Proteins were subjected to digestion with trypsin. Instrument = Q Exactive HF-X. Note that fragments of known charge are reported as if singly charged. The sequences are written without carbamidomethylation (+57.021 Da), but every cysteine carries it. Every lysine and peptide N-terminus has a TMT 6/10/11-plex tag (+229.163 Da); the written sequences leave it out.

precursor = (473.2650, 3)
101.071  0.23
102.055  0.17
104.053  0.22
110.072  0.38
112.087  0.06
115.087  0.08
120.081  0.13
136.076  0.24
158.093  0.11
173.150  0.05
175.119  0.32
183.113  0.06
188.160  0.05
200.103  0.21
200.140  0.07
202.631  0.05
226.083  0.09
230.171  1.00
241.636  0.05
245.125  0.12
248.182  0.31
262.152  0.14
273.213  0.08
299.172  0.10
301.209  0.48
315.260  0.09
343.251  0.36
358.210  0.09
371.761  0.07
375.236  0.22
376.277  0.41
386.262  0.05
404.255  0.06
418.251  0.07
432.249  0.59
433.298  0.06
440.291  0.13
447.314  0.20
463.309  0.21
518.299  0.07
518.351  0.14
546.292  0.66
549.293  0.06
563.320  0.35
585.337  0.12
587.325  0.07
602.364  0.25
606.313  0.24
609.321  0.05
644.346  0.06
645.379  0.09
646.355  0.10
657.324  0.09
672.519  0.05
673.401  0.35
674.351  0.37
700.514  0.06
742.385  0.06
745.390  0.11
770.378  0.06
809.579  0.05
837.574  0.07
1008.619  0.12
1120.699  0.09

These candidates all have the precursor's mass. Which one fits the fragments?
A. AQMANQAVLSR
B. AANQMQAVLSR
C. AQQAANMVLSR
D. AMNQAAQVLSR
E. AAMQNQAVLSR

D fits best.

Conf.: almost certain, 99%
Assignments: imm Q (101.071), imm M (104.053), imm R-NH3 (112.087), y1-NH3 (158.093), y1 (175.119), whole tag (230.171), y2-NH3 (245.125), y2 (262.152), a1 (273.213), internal AQV (299.172), b1 (301.209), y3-NH3 (358.210), y3 (375.236), a2 (404.255), b2 (432.249), a3 (518.299), b3 (546.292), y5-NH3 (585.337), y5 (602.364), a4 (646.355), b4-NH3 (657.324), y6 (673.401), b4 (674.351), b5 (745.390)